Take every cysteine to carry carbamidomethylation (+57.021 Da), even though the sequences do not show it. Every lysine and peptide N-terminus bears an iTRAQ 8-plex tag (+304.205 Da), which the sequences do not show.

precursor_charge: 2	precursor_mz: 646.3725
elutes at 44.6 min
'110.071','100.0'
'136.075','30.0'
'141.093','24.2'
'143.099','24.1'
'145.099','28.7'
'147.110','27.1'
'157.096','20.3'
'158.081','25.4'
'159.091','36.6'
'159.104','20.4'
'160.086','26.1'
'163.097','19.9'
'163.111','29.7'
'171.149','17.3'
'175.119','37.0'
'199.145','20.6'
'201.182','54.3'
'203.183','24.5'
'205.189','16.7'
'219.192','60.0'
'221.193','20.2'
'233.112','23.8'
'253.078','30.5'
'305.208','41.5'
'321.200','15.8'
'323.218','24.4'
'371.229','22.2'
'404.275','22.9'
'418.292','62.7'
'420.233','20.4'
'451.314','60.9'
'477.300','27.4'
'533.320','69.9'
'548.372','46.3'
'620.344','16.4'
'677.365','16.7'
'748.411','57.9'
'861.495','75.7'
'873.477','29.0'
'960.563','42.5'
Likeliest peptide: VTDGALVVVD
Posterior probability: 99%
PTMs: only the fixed ones; Formula: C50[13C]7H98N13[15N]O19; Monoisotopic mass: 1290.7338 Da; Mass error: -2.6 ppm; Explained intensity: 22%; Bond coverage: 7 of 9; Neutral mass: 1290.730 Da; Peptide ends: one end was not made by the enzyme; Residues whose order the peaks leave open: T2-D3, V9-D10
Explained peaks: y2 at 233.112 | cleaved tag at 305.208 | b1 at 404.275 | b3 at 620.344 | b4 at 677.365 | b5 at 748.411 | b6 at 861.495 | b7 at 960.563

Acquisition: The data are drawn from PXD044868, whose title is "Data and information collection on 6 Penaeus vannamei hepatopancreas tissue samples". The sample was prepared from Penaeus vannamei. Conditions of this sample: material: hepatopancreas; treatment: white spot syndrome virus infection; time: 12 h post infection. Protease used: trypsin. These spectra were measured on Q Exactive HF.